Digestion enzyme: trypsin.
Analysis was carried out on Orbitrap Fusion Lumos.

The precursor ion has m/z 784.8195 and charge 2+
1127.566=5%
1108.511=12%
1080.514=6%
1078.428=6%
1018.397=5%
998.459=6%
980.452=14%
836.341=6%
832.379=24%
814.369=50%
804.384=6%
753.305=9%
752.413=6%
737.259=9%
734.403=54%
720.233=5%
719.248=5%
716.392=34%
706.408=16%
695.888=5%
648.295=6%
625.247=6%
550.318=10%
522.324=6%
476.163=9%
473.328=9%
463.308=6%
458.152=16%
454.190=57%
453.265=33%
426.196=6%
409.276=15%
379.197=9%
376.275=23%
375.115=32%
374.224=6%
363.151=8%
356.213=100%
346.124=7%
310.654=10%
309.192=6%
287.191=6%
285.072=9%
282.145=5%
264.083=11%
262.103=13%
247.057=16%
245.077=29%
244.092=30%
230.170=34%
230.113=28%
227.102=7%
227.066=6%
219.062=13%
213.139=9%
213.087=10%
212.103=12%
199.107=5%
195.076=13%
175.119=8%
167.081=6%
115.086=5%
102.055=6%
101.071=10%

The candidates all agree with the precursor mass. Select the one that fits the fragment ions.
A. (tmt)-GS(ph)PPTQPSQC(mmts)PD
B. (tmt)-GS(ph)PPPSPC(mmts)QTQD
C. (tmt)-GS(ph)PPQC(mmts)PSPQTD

B

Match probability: 99%
Peak annotations: 262.10: y2 +QD | 363.15: y3 +T | 737.26: y6 +PC(mmts)Q | 1018.40: y9 +PPS | 287.19: b1 +(tmt)-G | 454.19: b2 +S(ph) | 648.30: b4 +PP | 832.38: b6 +PS | 1078.43: b8 +PC(mmts) | 244.09: y2-H2O | 245.08: y2-NH3 | 346.12: y3-NH3 | 719.25: y6-H2O | 720.23: y6-NH3 | 356.21: b2-H3PO4 | 453.27: b3-H3PO4 | 550.32: b4-H3PO4 | 734.40: b6-H3PO4 | 814.37: b6-H2O | 980.45: b8-H3PO4 | 1108.51: b9-H3PO4 | 426.20: a2 | 804.38: a6 | 212.10: QT-H2O internal | 219.06: PC(mmts)-CO internal | 230.11: QT internal | 247.06: PC(mmts) internal | 282.15: PPS internal | 375.12: PC(mmts)Q internal | 379.20: PPPS internal | 476.16: PC(mmts)QT internal | 625.25: PPPSPC(mmts) internal | 101.07: imm Q | 230.17: cleaved tag